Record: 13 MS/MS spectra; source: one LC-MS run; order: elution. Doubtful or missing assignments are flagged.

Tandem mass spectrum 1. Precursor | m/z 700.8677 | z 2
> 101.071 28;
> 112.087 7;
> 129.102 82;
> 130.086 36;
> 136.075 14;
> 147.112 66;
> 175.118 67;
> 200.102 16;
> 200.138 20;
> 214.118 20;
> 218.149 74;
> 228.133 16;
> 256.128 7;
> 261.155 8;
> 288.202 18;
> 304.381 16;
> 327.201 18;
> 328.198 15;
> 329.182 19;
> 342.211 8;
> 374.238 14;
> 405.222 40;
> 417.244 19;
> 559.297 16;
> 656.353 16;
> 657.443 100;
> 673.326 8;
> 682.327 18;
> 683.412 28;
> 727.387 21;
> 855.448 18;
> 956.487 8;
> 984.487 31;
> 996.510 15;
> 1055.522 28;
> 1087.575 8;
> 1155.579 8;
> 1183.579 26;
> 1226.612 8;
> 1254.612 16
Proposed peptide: R[Methyl]FSPGPAQEAQAK (80%); alternatively another sequence or form (20%)
Measured neutral mass: 1399.721 Da
Peaks accounted for: immonium Q (101.071); y1-H2O (129.102); y1-NH3 (130.086); y1 (147.112); int(AQ) (200.102); y2-H2O (200.138); y2 (218.149); y3-H2O (328.198); y3-NH3 (329.182); b3 (405.222); y4 (417.244); b5 (559.297); b6 (656.353); b7 (727.387); b8 (855.448); a9 (956.487); b9 (984.487); y10 (996.510); b10 (1055.522); a11 (1155.579); b11 (1183.579); b12 (1254.612)

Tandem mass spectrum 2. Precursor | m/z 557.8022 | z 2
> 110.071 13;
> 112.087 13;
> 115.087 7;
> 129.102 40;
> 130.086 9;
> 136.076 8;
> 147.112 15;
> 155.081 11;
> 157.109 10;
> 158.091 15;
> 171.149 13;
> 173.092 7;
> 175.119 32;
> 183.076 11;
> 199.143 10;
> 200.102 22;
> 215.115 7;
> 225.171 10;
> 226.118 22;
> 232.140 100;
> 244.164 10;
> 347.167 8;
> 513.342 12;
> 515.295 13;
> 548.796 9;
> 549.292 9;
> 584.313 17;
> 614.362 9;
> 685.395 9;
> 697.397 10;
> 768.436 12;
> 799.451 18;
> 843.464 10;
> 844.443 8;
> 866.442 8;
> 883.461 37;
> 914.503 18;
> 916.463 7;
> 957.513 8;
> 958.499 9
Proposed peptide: RLNAEIAN[Deamidated]GR (99%)
Error: +0.7 ppm
Measured neutral mass: 1113.590 Da
Peaks accounted for: immonium R-NH3 (112.087); y1-H2O (157.109); y1-NH3 (158.091); y1 (175.119); y2-NH3 (215.115); y2 (232.140); y3 (347.167); precursor-H2O²⁺ (548.796); precursor-NH3²⁺ (549.292); b5 (584.313); b6 (697.397); b7 (768.436); b8-NH3 (866.442); b8 (883.461); y9 (958.499)

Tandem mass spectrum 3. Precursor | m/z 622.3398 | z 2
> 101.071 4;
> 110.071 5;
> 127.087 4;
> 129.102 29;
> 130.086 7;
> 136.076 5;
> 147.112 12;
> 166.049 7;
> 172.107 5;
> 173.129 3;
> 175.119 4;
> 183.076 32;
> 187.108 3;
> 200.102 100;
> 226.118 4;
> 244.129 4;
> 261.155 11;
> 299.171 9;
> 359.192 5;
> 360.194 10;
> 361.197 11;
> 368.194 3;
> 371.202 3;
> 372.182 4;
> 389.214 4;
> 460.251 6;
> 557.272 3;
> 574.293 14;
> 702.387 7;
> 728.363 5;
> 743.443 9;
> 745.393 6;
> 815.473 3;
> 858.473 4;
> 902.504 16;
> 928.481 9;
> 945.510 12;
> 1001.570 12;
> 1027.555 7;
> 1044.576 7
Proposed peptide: AQVSLK[Carbamyl]NAQNK (90%)
Error: -2.4 ppm
Measured neutral mass: 1242.665 Da
Peaks accounted for: immonium Q (101.071); y1-H2O (129.102); y1-NH3 (130.086); y1 (147.112); a2 (172.107); b2-NH3 (183.076); int(VS) (187.108); b2 (200.102); y2-NH3 (244.129); y2 (261.155); b3 (299.171); b4-H2O (368.194); y3-H2O (371.202); y3 (389.214); y4 (460.251); y5-NH3 (557.272); y5 (574.293); y6-NH3 (728.363); y6 (745.393); y7 (858.473); y8-NH3 (928.481); y8 (945.510); y9-NH3 (1027.555); y9 (1044.576)

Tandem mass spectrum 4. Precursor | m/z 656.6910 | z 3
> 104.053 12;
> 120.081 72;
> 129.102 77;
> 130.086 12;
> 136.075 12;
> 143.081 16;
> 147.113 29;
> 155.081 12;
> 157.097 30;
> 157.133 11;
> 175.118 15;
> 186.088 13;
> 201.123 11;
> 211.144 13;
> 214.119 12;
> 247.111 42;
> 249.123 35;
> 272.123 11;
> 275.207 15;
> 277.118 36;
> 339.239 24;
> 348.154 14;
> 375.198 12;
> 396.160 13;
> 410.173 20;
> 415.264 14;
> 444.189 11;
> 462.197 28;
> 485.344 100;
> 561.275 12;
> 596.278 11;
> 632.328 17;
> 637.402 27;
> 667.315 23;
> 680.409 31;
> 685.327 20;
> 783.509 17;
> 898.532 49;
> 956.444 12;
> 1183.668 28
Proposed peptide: LGGGGGGASAVGDIN[Deamidated]GAAVPLKK at M+1 (90%)
Measured neutral mass: 1967.051 Da (M+1 peak)
Peaks accounted for: y1-H2O (129.102); y1-NH3 (130.086); y1 (147.113); int(GGA) (186.088); int(VGD) (272.123); y2 (275.207); int(PLK) (339.239); y4 (485.344); b9-H2O (596.278); b10-H2O (667.315); b10 (685.327); y8 (783.509); y9 (898.532); b13 (956.444); y12 (1183.668)

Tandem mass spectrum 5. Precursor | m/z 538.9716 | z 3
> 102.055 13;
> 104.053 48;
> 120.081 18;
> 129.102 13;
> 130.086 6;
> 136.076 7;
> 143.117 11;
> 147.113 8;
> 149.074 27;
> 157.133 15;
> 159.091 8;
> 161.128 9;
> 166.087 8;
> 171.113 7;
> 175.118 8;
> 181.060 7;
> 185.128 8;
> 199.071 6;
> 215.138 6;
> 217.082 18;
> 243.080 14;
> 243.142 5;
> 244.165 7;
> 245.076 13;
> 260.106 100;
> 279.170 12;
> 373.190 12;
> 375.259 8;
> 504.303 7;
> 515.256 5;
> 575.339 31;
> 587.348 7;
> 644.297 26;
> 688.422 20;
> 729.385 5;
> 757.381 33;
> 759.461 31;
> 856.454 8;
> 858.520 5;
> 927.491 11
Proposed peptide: TRQEELVAIAE[Methyl]TIK (50%); alternatively another sequence or form (50%)
Measured neutral mass: 1613.893 Da
Peaks accounted for: immonium E (102.055); y1-H2O (129.102); y1-NH3 (130.086); y1 (147.113); y5-H2O²⁺ (279.170); y4 (504.303); b4 (515.256); y5 (575.339); b5 (644.297); y6 (688.422); a6 (729.385); b6 (757.381); y7 (759.461); b7 (856.454); y8 (858.520); b8 (927.491)

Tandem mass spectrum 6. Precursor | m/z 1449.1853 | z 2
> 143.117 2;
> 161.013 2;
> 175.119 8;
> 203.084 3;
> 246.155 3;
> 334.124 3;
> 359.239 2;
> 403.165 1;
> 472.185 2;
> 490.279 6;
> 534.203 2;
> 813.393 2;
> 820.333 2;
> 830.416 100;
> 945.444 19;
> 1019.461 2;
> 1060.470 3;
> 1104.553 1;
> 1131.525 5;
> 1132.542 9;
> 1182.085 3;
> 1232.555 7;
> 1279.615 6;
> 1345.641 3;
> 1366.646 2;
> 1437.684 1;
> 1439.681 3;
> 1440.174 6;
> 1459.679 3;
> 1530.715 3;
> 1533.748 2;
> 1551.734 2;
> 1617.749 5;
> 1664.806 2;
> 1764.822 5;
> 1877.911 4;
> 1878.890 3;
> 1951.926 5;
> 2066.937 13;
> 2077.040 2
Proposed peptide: MAM[Oxidation]AETGLGK[Methyl]LFSANITADDPNEMIAR (60%); alternatively M[Oxidation]AMAETGLGK[Methyl]LFSANITADDPNEMIAR (15%); alternatively MAM[Oxidation]AE[Methyl]TGLGKLFSANITADDPNEMIAR (10%); alternatively another sequence or form (15%)
Measured neutral mass: 2896.356 Da
Peaks accounted for (first sequence): y1 (175.119); b2 (203.084); y2 (246.155); y3 (359.239); int(PNEM) (472.185); y4 (490.279); y7-NH3 (813.393); y7 (830.416); y8 (945.444); y9 (1060.470); y11 (1232.555); y12 (1345.641); precursor-H2O²⁺ (1440.174); y13 (1459.679); y14 (1530.715); y15 (1617.749); y16 (1764.822); y17 (1877.911); y19 (2077.040)

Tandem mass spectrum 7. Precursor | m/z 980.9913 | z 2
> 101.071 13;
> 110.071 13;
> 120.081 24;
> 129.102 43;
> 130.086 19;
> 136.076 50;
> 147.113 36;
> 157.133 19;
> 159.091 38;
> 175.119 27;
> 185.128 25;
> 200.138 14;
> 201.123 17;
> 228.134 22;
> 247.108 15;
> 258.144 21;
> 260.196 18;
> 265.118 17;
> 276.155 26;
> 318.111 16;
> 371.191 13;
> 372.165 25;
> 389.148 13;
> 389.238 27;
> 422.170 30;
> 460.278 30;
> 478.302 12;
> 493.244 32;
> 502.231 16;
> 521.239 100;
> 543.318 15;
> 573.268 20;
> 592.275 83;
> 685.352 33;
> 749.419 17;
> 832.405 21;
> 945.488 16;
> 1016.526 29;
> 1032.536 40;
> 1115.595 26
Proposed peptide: ALADMAVQQPADGVDFLAK at M+1 (45%); alternatively ALADMAVQ[Deamidated]QPADGVDFLAK (25%); alternatively ALADMAVQQ[Deamidated]PADGVDFLAK (20%)
Measured neutral mass: 1959.968 Da (M+1 peak)
Peaks accounted for (first sequence): immonium Q (101.071); immonium F (120.081); y1-H2O (129.102); y1-NH3 (130.086); y1 (147.113); a2 (157.133); b2 (185.128); y2-H2O (200.138); y2-NH3 (201.123); int(ADM) (318.111); b4 (371.191); int(ADMA) (389.148); y4 (478.302); b5 (502.231); b6 (573.268); y13-H2O²⁺ (685.352); y7 (749.419); y10 (1032.536)

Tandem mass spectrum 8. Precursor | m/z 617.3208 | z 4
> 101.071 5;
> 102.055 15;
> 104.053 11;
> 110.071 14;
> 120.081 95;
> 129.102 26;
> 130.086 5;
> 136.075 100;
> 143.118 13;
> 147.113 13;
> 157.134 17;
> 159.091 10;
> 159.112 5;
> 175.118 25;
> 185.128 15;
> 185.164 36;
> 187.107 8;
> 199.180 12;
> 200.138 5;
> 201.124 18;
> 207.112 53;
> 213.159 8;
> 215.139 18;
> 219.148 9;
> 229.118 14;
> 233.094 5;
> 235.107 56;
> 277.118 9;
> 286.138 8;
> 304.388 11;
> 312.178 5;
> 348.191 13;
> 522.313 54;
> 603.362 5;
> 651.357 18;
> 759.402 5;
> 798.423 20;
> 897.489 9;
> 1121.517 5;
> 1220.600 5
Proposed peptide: YALVELQNLHDDGVVFEPIHR at M+2 (80%); alternatively YALVELQN[Deamidated]LHDDGVVFEPIHR at M+1 (5%); alternatively another sequence or form (15%)
Measured neutral mass: 2465.254 Da (M+2 peak)
Peaks accounted for (first sequence): immonium Q (101.071); immonium E (102.055); immonium H (110.071); immonium F (120.081); immonium Y (136.075); int(AL-CO) (157.134); y1 (175.118); int(AL) (185.128); int(LV-CO) (185.164); int(VE-CO) (201.124); a2 (207.112); int(LV) (213.159); int(VE) (229.118); b2 (235.107); int(FE) (277.118); y2 (312.178); b3 (348.191); y4 (522.313); y5 (651.357); y6 (798.423); y7 (897.489)

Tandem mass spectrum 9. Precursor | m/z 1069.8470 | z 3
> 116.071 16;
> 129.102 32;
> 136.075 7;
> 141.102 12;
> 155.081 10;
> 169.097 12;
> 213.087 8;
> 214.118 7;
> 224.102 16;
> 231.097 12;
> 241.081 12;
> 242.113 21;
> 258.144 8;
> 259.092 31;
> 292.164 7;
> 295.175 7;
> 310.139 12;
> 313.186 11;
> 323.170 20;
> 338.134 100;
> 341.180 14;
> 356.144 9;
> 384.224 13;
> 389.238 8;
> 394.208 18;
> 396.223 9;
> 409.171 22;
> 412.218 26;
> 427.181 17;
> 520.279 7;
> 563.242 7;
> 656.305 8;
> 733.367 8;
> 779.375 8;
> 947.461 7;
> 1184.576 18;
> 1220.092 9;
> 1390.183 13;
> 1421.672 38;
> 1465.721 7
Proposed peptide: ED[Methyl]PAPGSVAPVAQMTYKASE[Methyl]GASGVMQMLEK (15%); alternatively E[Methyl]DPAPGSVAPVAQMTYKASE[Methyl]GASGVMQMLEK (10%); alternatively ED[Methyl]PAPGSVAPVAQMTYK[Methyl]ASEGASGVMQMLEK (10%); alternatively E[Methyl]DPAPGSVAPVAQMTYK[Methyl]ASEGASGVMQMLEK (5%); alternatively another sequence or form (60%)
Measured neutral mass: 3206.519 Da
Peaks accounted for (first sequence): y1-H2O (129.102); immonium Y (136.075); int(PA-CO) (141.102); int(PG) (155.081); int(PA) (169.097); int(PGS-H2O) (224.102); a2 (231.097); b2-H2O (241.081); int(PGS) (242.113); y2-H2O (258.144); b2 (259.092); int(YK) (292.164); int(PAPG) (323.170); b3-H2O (338.134); int(PGSV) (341.180); b3 (356.144); y3 (389.238); int(PVAQ) (396.223); b4-H2O (409.171); int(PGSVA) (412.218); b4 (427.181); y4 (520.279); b6-H2O (563.242); y6 (779.375)

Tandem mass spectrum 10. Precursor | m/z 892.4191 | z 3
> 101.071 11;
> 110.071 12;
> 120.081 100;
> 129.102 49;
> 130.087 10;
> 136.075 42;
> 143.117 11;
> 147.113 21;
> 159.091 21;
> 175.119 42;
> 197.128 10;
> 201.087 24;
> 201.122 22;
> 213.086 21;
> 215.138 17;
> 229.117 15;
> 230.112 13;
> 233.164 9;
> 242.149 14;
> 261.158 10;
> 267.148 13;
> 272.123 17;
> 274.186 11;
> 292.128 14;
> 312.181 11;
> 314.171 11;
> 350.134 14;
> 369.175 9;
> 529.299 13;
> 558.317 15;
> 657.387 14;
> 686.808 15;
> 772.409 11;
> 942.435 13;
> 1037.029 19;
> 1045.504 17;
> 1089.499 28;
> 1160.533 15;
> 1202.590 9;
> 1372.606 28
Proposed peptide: no peptide assigned
Measured neutral mass: 2674.235 Da

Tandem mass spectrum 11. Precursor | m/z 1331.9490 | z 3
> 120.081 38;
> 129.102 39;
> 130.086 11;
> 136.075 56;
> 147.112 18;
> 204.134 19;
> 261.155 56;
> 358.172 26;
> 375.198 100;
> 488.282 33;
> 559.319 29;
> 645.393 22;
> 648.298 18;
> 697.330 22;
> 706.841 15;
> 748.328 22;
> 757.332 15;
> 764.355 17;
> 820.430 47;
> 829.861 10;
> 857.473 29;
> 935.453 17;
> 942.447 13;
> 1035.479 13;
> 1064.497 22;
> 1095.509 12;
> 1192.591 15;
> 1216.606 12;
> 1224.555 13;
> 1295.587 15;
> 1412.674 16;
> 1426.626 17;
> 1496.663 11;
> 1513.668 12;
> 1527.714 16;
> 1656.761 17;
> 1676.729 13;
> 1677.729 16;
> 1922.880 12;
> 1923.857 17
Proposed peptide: EYTFRPTAEEAMSYFVGEGAVEN[Deamidated]GYKEDGGFAINGGK at M+2 (90%)
Measured neutral mass: 3992.825 Da (M+2 peak)
Peaks accounted for: immonium F (120.081); y1-H2O (129.102); y1-NH3 (130.086); immonium Y (136.075); y1 (147.112); y2 (204.134); y3 (261.155); y4-NH3 (358.172); y4 (375.198); y5 (488.282); y6 (559.319); b11²⁺ (648.298); b5 (697.330); y14²⁺ (706.841); b13-H2O²⁺ (748.328); b13²⁺ (757.332); y15²⁺ (764.355); y9 (820.430); b14-H2O²⁺ (829.861); y10 (935.453); y19²⁺ (942.447); y21²⁺ (1035.479); y11 (1064.497); b9 (1095.509); y12 (1192.591); b10 (1224.555); b11 (1295.587); y14 (1412.674); b12 (1426.626); b13 (1513.668); y15 (1527.714); y16 (1656.761); b14 (1676.729); b14 iso1 (1677.729); b16 (1922.880)

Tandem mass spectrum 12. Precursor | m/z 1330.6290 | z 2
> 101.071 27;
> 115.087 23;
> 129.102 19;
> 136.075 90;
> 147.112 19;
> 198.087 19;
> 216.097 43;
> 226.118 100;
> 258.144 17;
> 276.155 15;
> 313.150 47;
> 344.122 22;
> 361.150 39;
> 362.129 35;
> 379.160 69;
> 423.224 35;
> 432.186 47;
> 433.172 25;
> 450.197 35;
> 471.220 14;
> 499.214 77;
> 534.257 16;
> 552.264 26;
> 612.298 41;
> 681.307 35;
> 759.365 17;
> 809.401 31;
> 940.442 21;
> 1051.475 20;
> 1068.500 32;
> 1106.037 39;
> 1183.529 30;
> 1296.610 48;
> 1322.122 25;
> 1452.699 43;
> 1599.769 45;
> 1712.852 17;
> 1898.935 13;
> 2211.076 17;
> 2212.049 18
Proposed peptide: QSYAPQSGEIFGVLDQMKEEFQ[Deamidated]K (99%)
Error: -1.6 ppm
Measured neutral mass: 2659.243 Da
Peaks accounted for: a1 (101.071); y1-H2O (129.102); immonium Y (136.075); y1 (147.112); b2-H2O (198.087); b2 (216.097); int(PQ) (226.118); y2-H2O (258.144); y2 (276.155); int(PQS) (313.150); b3-H2O (361.150); b3 (379.160); y3 (423.224); b4-H2O (432.186); b4-NH3 (433.172); b4 (450.197); int(PQSGE) (499.214); y4-H2O (534.257); y4 (552.264); int(PQSGEI) (612.298); y5 (681.307); y6 (809.401); y7 (940.442); y8-NH3 (1051.475); y8 (1068.500); y19²⁺ (1106.037); y9 (1183.529); y10 (1296.610); precursor-NH3²⁺ (1322.122); y12 (1452.699); y13 (1599.769); y14 (1712.852); y19 (2211.076)

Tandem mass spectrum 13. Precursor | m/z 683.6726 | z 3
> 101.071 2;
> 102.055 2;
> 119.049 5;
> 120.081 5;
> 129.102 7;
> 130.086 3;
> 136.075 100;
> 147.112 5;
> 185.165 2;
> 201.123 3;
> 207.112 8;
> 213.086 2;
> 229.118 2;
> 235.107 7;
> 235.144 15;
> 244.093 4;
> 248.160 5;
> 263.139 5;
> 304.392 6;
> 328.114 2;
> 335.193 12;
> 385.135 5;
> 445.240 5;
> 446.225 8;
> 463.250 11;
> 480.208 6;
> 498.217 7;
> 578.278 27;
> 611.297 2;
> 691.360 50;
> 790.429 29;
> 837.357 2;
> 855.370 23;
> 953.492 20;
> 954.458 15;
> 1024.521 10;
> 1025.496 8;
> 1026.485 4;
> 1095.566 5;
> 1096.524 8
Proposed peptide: unknown
Measured neutral mass: 2047.996 Da

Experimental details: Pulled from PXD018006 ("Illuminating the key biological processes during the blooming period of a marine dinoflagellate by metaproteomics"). The sample derives from Prorocentrum donghaiense. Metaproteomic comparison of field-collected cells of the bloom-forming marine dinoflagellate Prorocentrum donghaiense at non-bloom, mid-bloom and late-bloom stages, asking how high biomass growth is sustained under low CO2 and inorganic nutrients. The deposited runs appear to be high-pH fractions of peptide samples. Recorded for this sample: material: cells (field phytoplankton); setting: coastal sea, dinoflagellate bloom area; extract: tryptic peptides, high-pH reversed-phase fraction. Protease for the digest: trypsin. The peptide ions were fragmented by HCD; the mass spectrometer was Q Exactive HF.